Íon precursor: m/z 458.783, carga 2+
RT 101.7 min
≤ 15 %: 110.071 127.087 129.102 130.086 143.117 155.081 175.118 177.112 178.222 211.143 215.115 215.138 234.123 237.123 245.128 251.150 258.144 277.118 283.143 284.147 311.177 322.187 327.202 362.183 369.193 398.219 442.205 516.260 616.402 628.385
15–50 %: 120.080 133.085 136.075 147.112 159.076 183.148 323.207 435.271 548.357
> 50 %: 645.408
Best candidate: TGLPLIFR 99%
Intensity explained: 45%; Cleavages seen: 6 of 7; Taxon: Homo sapiens; Precursor neutral mass: 915.551 Da; Residues whose order the peaks leave open: T1-G2
Fragment assignments: 175.12 (y(1)), 322.19 (y(2)), 435.27 (y(3)), 548.36 (y(4)), 645.41 (y(5)), 323.21 (y(5)++), 159.08 (b(2)), 628.39 (y(5)-NH3), 183.15 (int(LP-CO)), 211.14 (int(LP)), 120.08 (imm(F))

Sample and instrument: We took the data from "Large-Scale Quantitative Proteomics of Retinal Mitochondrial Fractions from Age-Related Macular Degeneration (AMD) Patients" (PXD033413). Origin (species): Homo sapiens. The sample: material: retinal pigment epithelium, organelle-enriched fraction; clinical group: early AMD (Minnesota Grading System stage 2). The digestion used trypsin. These spectra were measured on Orbitrap Fusion Lumos.